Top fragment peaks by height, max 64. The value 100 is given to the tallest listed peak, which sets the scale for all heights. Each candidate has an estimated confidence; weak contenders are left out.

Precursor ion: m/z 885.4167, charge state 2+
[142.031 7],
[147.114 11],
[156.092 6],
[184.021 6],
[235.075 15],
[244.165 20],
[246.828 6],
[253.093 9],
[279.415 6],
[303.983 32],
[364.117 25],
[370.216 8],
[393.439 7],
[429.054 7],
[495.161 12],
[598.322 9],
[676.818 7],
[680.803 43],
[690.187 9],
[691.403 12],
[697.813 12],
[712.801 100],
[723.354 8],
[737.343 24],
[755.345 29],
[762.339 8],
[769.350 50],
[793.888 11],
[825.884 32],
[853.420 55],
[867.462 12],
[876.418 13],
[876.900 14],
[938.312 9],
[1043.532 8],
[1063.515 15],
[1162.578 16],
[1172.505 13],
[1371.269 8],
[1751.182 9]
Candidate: SM[Oxidation]EMLVEHQAHDILT (99%)
Chemical formula: C74H120N20O26S2
Calculated monoisotopic mass: 1768.8124 Da
Intensity explained: 54%
Bonds covered: 9 of 14
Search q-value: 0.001
Taxon: Bos taurus
Neutral mass: 1768.819 Da
Peak labels: b12(2+) = 712.801; prec-64(2+) = 853.420; b13(2+) = 769.350; b14(2+) = 825.884; b3 = 364.117; y10 = 1162.578; b2 = 235.075; y9 = 1063.515; prec-17(2+) = 876.900; prec-18(2+) = 876.418; b10 = 1172.505; b4 = 495.161; y5 = 598.322; int(HD) = 253.093

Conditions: Sample origin: Bos taurus. Sample conditions: material: testes parenchyma. Enzyme: trypsin. The spectra come from Q Exactive, and fragmentation was by HCD.